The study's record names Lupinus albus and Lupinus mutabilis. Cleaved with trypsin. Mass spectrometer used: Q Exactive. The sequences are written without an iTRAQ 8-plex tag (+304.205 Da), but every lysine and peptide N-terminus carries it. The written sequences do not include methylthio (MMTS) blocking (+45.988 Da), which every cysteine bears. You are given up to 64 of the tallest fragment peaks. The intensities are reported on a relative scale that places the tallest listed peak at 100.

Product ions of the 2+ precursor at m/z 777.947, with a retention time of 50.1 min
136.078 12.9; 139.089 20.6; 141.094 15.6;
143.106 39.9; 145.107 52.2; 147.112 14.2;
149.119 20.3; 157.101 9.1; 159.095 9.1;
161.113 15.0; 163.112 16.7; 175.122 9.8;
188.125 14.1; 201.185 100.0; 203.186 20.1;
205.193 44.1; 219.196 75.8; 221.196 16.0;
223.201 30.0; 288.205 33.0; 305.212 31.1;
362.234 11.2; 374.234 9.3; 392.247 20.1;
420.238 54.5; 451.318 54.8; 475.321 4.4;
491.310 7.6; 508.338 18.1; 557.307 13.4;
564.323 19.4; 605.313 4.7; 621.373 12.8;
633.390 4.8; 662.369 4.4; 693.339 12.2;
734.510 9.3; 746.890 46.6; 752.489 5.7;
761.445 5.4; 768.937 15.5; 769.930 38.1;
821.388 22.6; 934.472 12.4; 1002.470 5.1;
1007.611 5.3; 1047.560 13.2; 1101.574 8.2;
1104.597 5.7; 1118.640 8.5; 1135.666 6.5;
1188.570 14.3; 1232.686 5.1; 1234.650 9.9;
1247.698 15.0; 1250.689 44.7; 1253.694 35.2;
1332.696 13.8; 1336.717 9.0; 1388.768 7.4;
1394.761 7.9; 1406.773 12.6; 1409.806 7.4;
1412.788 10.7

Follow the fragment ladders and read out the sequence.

Given a precursor m/z of 777.947 and a charge of 2+, the neutral mass equals 1553.879 Da.

y ions in order from the C-terminus, measured from water plus a proton (19.018):
y1 451.318: +432.300 = K(+304.21)
y2 508.338: +57.020 = G
y4 734.510: +226.172 = a gap consistent with L/I + L/I
y? 1007.611: +273.101 = a gap that could be S + W
y? 1135.666: +128.055 = Q
Taking the last y ion from MH+ leaves 419.22 = D with the terminal +304.21

b series, reading in from the N-terminus, initial value a proton (1.007):
b1 420.238: +419.231 = D with the terminal +304.21
b3 605.313: +185.075 = a gap that could be A + N, or G + Q
b5 821.388: +216.075 = a gap that could be D + T, or E + S
b6 934.472: +113.084 = L/I
b7 1047.560: +113.088 = L/I
b8 1104.597: +57.037 = G
Difference between MH+ less water and the last b ion: 432.28 = K(+304.21)

The complement of y 1007.611 lies 57.03 from b 605.313: G

Sequence with mass gaps: DQG[216.075 Da]LLGK. Any L could be I.

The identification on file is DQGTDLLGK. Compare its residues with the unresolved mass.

TD accounts for the 216.075 gap (calc. 216.075).
Peptide mass: 1553.887 Da (calculated).

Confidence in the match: 0.99
Peaks accounted for:
whole tag 305.212
a1 392.247
b1 420.238
y1 451.318
y2-NH3 491.310
y2 508.338
b3 605.313
y4 734.510
precursor-H2O++ 768.937
b5 821.388
b6 934.472
y7 1007.611
b7 1047.560
b8 1104.597
y8-NH3 1118.640
y8 1135.666